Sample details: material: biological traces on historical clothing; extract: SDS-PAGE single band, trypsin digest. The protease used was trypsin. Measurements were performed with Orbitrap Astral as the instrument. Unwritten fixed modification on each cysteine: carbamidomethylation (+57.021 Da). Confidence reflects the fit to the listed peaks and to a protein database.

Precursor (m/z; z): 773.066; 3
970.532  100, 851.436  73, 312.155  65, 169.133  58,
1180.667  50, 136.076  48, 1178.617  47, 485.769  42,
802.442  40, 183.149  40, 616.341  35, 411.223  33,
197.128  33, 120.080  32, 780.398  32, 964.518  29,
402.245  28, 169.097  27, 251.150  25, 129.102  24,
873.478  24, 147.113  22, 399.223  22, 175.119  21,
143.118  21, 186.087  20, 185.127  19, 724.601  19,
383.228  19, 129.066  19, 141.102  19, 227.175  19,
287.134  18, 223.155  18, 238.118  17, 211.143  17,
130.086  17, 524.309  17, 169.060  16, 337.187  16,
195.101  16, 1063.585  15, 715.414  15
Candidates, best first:
1. GQTIADSMGYIPLPASVVDQVR (confidence 90%)
Mods: none; Molecular formula: C101H165N27O33S; Backbone bonds with an ion: 10 of 21; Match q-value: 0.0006; Neutral mass: 2316.176 Da; Order not fixed by the main ion series: G1-Q2, I4-I11, P12-L13, V18-D19, Q20-V21
Identified fragments:
970.532  100 <y9+>, 851.436  73 <unassigned>, 312.155  65 <unassigned>, 169.133  58 <unassigned>,
1180.667  50 <y11+>, 136.076  48 <Y immonium>, 1178.617  47 <unassigned>, 485.769  42 <y9++>,
802.442  40 <y7+>, 183.149  40 <unassigned>, 616.341  35 <y5+>, 411.223  33 <unassigned>,
197.128  33 <unassigned>, 120.080  32 <unassigned>, 780.398  32 <unassigned>, 964.518  29 <unassigned>,
402.245  28 <y3+>, 169.097  27 <unassigned>, 251.150  25 <unassigned>, 129.102  24 <unassigned>,
873.478  24 <y8+>, 147.113  22 <unassigned>, 399.223  22 <unassigned>, 175.119  21 <y1+>,
143.118  21 <unassigned>, 186.087  20 <b2+>, 185.127  19 <unassigned>, 724.601  19 <unassigned>,
383.228  19 <unassigned>, 129.066  19 <unassigned>, 141.102  19 <unassigned>, 227.175  19 <unassigned>,
287.134  18 <b3+>, 223.155  18 <unassigned>, 238.118  17 <unassigned>, 211.143  17 <unassigned>,
130.086  17 <unassigned>, 524.309  17 <unassigned>, 169.060  16 <b2-NH3+>, 337.187  16 <unassigned>,
195.101  16 <unassigned>, 1063.585  15 <unassigned>, 715.414  15 <y6+>